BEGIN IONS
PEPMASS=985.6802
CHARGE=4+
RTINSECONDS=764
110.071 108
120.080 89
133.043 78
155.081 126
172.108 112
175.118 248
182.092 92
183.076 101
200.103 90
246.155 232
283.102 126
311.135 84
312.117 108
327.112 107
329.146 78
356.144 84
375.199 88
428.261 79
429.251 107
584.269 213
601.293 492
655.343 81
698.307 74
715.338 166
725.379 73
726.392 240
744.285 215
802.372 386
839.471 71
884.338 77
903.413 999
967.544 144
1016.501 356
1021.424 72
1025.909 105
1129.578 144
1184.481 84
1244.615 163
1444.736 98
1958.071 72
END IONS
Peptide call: QAEGNFDPSC[+57.0215]C[+57.0215]FTIYHGNHMESLDLITSNPEEAR - fairly high, 90%
Mods: carbamidomethylation on C10 and carbamidomethylation on C11
Calculated monoisotopic mass: 3938.6934 Da
Bonds covered: 13 of 33
Observed mass: 3938.692 Da
Residues whose order the peaks leave open: Q1-A2, G4-E21, S22-L23, P30-E31
Peak assignments:
y1 175.118
y2 246.155
y3 375.199
y5 601.293
y6 715.338
y7 802.372
y8 903.413
y9 1016.501
y10 1129.578
y11 1244.615
y13 1444.736
b2 200.103
b3 329.146
y5-17 584.269
y6-17 698.307
b2-18 182.092
b2-17 183.076
b3-18 311.135
b3-17 312.117
b7-18 744.285
a2 172.108
internal-PEE 356.144
Imm-H 110.071
Imm-F 120.080
Imm-C(cam) 133.043

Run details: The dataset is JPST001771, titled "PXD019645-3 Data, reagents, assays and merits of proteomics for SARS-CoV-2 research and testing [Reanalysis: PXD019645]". Sample conditions: material: cells. Protein cleavage by trypsin. Analysis was carried out on Orbitrap Fusion Lumos.